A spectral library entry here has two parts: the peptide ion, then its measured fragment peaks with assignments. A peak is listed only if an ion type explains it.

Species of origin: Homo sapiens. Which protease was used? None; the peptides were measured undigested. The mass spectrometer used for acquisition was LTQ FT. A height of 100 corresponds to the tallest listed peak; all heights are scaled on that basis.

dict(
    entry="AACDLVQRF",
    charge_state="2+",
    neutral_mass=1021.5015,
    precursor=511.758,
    peak_list=[(115.086, 55, "a2"), (120.080, 88, "immonium F"), (143.081, 21, "b2"), (166.086, 73, "y1"), (322.188, 11, "y2"), (361.116, 13, "b4"), (450.244, 57, "y3"), (549.313, 72, "y4"), (662.398, 28, "y5"), (777.423, 43, "y6"), (880.434, 100, "y7")]
)
Confidence in the match: 99%